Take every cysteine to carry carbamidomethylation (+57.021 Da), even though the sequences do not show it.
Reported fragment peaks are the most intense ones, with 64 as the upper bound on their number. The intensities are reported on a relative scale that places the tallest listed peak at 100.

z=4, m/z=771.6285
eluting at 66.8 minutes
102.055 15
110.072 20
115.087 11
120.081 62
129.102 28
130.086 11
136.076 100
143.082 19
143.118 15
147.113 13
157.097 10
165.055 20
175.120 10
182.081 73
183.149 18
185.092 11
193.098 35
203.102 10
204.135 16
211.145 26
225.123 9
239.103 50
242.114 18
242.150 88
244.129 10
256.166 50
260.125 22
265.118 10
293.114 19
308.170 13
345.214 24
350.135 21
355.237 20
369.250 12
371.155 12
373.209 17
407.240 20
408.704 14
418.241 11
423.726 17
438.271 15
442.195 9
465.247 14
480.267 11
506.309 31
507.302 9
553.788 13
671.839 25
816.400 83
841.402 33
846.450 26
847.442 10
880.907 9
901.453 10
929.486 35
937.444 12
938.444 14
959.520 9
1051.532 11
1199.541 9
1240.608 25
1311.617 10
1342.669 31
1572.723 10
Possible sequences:
* AVHVVPDQLM(+15.99)AFGGSSEPCALCSLHSIGK	probable, 90%
Protein match: Macrophage migration inhibitory factor (MIF, P14174); Residues: 39-67; Measured neutral mass: 3082.485 Da
Peak labels: 147.113 (y1); 204.135 (y2); 901.453 (y8); 1342.669 (y12); 671.839 (y12^2); 308.170 (b3); 407.240 (b4); 506.309 (b5); 846.450 (b8); 423.726 (b8^2); 959.520 (b9); 480.267 (b9^2); 553.788 (b10^2); 129.102 (y1-H2O); 130.086 (y1-NH3); 143.118 (a2); 102.055 (immonium E); 110.072 (immonium H); 120.081 (immonium F)

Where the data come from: In terms of species, the sample is from Homo sapiens. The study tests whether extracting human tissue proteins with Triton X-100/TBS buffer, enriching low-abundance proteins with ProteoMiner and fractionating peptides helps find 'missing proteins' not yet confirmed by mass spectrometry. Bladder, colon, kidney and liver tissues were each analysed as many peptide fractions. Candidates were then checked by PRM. Method used for fragmentation: HCD.